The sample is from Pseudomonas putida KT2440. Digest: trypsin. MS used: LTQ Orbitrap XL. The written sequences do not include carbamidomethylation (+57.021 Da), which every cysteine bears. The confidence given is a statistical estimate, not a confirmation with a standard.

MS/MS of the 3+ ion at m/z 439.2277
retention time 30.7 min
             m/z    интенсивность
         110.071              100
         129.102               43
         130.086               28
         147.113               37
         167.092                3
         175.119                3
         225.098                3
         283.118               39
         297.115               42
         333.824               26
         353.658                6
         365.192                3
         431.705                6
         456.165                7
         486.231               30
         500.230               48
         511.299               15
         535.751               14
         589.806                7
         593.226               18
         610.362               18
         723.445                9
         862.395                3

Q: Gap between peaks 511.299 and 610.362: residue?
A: Taking the difference yields 99.063, in agreement with valine (V), residue mass 99.068.

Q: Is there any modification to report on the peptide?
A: None.

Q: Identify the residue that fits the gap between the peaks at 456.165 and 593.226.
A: With a residue mass of 137.059, histidine (H) matches the gap of 137.061.

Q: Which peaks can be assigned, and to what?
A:
imm H	110.071
b(9)^2+	500.230
y(1)-H2O	129.102
b(5)^2+	297.115
y(1)	147.113
y(1)-NH3	130.086
b(5)	593.226
y(6)	610.362
y(5)	511.299
b(10)^2+	535.751
y(7)	723.445
y(11)^2+	589.806
b(4)	456.165
b(6)^2+	353.658
b(8)^2+	431.705
b(2)	225.098
b(8)	862.395
int(VGHA)	365.192

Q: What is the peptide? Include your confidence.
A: HSCAHLVGHAVK (0.99)

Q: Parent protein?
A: Threonine--tRNA ligase (thrS, Q88K27), residues 73 to 84.

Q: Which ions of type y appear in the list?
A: y1, y5, y6, y7 and y11.

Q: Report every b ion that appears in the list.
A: b2, b4, b5, b6, b8, b9 and b10.

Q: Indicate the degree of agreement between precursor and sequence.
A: Computed m/z 439.2278, giving -0.2 ppm error.